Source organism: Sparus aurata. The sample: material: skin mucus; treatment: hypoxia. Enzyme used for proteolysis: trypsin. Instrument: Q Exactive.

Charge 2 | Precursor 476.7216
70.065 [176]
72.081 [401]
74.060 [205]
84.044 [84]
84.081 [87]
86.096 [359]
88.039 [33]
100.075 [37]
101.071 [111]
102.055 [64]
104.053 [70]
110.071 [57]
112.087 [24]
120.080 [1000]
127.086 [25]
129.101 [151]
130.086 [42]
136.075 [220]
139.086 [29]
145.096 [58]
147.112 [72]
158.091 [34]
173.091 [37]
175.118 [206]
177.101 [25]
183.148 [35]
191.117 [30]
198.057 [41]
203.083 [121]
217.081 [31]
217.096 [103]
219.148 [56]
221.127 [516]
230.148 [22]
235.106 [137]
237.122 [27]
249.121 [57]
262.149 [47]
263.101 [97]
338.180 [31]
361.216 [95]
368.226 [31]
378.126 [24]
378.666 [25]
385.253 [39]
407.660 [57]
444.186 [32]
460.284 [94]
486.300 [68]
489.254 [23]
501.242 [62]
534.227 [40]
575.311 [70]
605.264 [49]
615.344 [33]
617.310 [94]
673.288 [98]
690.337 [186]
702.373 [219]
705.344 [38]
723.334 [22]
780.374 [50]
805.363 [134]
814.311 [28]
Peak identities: y1 +R (175.118), y2 +S (262.149), y3 +V (361.216), y4 +V (460.284), y5 +D (575.311), y6 +D (690.337), y7 +D (805.363), b2 +FD (263.101), b3 +D (378.126), y1-NH3 (158.091), a2 (235.106), immonium V (72.081), immonium D (88.039), immonium R-NH3 (112.087), immonium F (120.080)
Candidates:
1. FDDDVVSR (very strong, 99%)
Mods: none
Molecular formula: C40H61N11O16
Calculated monoisotopic mass: 951.4298 Da
Precursor error: -1.2 ppm
Bonds covered: 7 of 7
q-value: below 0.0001
Source protein: Ubiquitin carboxyl-terminal hydrolase 7 (USP7, A0A671XK44)
Residues: 491-498
Organism: Sparus aurata